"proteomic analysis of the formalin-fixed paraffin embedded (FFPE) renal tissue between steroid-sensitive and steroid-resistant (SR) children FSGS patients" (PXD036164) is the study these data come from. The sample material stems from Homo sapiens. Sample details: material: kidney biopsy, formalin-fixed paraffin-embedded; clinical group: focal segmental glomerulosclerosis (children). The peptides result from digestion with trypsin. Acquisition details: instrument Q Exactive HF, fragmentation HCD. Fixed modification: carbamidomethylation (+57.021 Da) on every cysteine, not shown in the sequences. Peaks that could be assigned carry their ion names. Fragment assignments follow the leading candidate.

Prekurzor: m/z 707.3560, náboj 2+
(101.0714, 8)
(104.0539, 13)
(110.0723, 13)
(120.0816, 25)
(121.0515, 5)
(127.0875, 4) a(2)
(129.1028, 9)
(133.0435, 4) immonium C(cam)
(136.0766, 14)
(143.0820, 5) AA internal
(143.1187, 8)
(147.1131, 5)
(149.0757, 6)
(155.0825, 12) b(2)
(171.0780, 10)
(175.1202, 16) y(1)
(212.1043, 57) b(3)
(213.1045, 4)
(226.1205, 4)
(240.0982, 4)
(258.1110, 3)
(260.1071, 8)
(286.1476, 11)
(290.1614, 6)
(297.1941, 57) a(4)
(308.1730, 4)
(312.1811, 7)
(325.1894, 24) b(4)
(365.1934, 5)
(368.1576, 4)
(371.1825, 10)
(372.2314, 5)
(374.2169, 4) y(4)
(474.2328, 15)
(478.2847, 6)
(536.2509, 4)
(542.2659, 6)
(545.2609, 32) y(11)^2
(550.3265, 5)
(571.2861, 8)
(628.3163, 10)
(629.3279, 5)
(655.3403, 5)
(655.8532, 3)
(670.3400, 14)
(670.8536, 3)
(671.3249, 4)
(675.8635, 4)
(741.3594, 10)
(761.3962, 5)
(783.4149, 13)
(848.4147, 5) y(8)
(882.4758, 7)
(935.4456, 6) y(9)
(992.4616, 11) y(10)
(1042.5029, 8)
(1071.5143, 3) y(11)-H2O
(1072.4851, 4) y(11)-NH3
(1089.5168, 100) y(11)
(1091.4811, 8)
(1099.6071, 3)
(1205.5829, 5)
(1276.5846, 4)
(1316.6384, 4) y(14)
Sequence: PGGLPGSSCNLGAAR
Reliability: very strong, 99%
Modified residues: only the fixed ones; Chemical formula: C57H96N20O20S; Theoretical neutral mass: 1412.6830 Da; Intensity explained: 50%; Bond coverage: 9 of 14; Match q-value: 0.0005; Protein match: V-type proton ATPase subunit B, kidney isoform (ATP6V1B1, P15313); Residues: 9-23; Protein's organism: Homo sapiens; Neutral mass: 1412.697 Da